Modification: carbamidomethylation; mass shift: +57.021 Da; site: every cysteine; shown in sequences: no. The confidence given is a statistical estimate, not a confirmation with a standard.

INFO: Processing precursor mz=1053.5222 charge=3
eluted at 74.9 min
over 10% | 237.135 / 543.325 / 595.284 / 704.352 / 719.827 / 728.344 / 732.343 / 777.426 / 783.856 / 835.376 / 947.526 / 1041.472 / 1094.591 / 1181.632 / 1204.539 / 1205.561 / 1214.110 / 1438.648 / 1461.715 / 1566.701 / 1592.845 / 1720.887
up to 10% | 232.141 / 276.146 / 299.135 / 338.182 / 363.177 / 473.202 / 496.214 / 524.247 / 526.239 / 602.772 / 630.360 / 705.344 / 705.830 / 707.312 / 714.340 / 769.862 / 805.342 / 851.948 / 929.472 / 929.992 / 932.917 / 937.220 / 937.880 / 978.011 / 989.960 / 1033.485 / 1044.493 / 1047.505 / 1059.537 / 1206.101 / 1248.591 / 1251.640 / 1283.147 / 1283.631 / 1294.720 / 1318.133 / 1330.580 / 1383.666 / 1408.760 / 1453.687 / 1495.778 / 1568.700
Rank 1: HVTGEAHPPDYPHQPSNISFGIFSPLTGR, probability 99%
Elemental formula: C143H208N40O42 | Monoisotopic mass: 3157.5370 Da | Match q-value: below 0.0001 | Protein: Methylenetetrahydrofolate--tRNA-(uracil-5-)-methyltransferase TrmFO (trmFO, Q9S449) | Organism: Myxococcus xanthus | Measured neutral mass: 3157.545 Da | Order not fixed by the main ion series: H1-V2, G4-E5, P8-D10, P12-H13, G21-I22, P25-T27, G28-R29
Explained peaks: 232.141 y2, 543.325 y5, 630.360 y6, 777.426 y7, 947.526 y9, 1094.591 y10, 1181.632 y11, 1294.720 y12, 1408.760 y13, 1495.778 y14, 1592.845 y15, 1720.887 y16, 978.011 y18²⁺, 1059.537 y19²⁺, 1214.110 y22²⁺, 1461.715 y27²⁺, 237.135 b2, 338.182 b3, 524.247 b5, 595.284 b6, 732.343 b7, 1041.472 b10, 1204.539 b11, 602.772 b11²⁺, 1438.648 b13, 719.827 b13²⁺, 1566.701 b14, 783.856 b14²⁺, 932.917 b17²⁺, 851.948 y16-H2O²⁺, 714.340 b7-H2O, 704.352 a7, 1047.505 prec-H2O³⁺, 299.135 int PSN, 363.177 int PHQ, 473.202 int PPDY, 526.239 int YPHQ, 707.312 int PPDYPH

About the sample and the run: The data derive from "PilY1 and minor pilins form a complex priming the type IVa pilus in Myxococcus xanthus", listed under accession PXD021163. The sample was prepared from Myxococcus xanthus DK 1622. The sample: strain: DK1622 derivative. Protease for the digest: trypsin. The mass spectrometer used for acquisition was Q Exactive.